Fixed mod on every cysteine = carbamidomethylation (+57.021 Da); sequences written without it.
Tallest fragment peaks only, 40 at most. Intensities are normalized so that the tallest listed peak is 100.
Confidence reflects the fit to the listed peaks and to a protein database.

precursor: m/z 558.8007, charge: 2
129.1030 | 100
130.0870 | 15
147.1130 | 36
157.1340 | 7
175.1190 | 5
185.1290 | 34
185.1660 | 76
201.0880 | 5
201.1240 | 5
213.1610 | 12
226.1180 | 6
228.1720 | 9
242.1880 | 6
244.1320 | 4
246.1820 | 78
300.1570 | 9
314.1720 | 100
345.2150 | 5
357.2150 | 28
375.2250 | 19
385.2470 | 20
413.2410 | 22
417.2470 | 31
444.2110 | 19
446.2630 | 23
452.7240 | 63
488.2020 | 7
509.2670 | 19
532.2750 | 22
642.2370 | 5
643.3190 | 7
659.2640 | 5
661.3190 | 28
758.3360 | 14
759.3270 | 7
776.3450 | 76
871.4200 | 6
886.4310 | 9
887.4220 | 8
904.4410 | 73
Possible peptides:
* VIKDEN[+0.9840]GNVK - 0.85
* VIKDENGN[+0.9840]VK - 0.10
The peaks do not settle the modification site.
Mods: deamidation on N6
Formula: C47H81N13O18
Precursor mass error: +4.1 ppm
Intensity explained: 72%
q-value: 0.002
Precursor neutral mass: 1115.587 Da
Order taken from the database: G7-N8
Interpreted peaks (top candidate): 129.10 [y1-H2O], 130.09 [y1-NH3], 147.11 [y1], 185.17 [a2], 213.16 [b2], 228.17 [y2-H2O], 242.19 [int IK], 244.13 [int KD], 246.18 [y2], 357.22 [int IKD], 417.25 [y4], 444.21 [y8-NH3++], 452.72 [y8++], 488.20 [int KDEN[+0.9840]], 509.27 [y9++], 532.28 [y5], 661.32 [y6], 758.34 [y7-H2O], 776.35 [y7], 871.42 [b8], 886.43 [y8-H2O], 887.42 [y8-NH3], 904.44 [y8]

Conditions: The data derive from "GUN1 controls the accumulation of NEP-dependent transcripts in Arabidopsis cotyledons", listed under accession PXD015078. The sample was taken from Arabidopsis thaliana. Conditions of this sample: strain: Col-0; genotype: wild type; material: seedlings (cotyledons); treatment: none (no lincomycin); time: 6 days after sowing; extract: soluble protein fraction. The digesting enzyme was trypsin. Instrument for these spectra: Q Exactive.